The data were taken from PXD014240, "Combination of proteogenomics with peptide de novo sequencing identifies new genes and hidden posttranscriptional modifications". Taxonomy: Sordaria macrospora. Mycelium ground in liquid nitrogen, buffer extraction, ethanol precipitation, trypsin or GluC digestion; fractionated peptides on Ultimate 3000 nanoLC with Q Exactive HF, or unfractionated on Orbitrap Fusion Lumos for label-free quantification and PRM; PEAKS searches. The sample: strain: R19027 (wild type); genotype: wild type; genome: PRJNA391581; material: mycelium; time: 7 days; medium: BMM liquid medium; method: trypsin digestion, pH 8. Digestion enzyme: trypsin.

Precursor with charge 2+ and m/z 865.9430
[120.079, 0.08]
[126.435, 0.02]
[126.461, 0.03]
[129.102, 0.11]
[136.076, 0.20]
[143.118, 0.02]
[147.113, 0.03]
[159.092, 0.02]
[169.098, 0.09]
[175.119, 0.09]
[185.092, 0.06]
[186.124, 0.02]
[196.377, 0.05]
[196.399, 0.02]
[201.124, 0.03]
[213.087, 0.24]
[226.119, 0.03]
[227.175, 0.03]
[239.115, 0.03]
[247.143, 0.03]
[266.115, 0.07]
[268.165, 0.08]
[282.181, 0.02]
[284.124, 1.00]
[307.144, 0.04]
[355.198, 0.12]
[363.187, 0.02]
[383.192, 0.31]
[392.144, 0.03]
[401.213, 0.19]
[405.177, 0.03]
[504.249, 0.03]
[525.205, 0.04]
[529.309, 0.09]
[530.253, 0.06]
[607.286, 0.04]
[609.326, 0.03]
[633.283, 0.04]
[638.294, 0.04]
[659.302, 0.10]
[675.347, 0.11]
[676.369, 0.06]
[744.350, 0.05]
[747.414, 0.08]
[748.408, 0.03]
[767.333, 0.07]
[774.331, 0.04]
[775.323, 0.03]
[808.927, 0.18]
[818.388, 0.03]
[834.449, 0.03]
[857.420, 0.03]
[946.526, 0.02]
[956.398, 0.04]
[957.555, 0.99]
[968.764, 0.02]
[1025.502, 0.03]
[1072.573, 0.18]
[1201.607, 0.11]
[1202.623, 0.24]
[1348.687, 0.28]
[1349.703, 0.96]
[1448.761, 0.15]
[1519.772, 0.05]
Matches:
1) DPAVFEDPLAFKPER | 99%
PTMs: none
Mass error: +2.3 ppm
Intensity explained: 59%
Cleavages seen: 11 of 14
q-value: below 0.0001
Taxon: Sordaria macrospora
Peak assignments:
imm(F): 120.08
internal-PA: 169.10
y1: 175.12
a2: 185.09
b2: 213.09
internal-VF: 247.14
b3-H2O: 266.12
internal-PAV: 268.17
internal-PLA: 282.18
b3: 284.12
a4: 355.20
b4: 383.19
internal-FED: 392.14
y3: 401.21
y4: 529.31
b6: 659.30
y5: 676.37
y6: 747.41
b7: 774.33
precursor-NH3++: 857.42
y8: 957.56
y9: 1072.57
y10: 1201.61
y11: 1348.69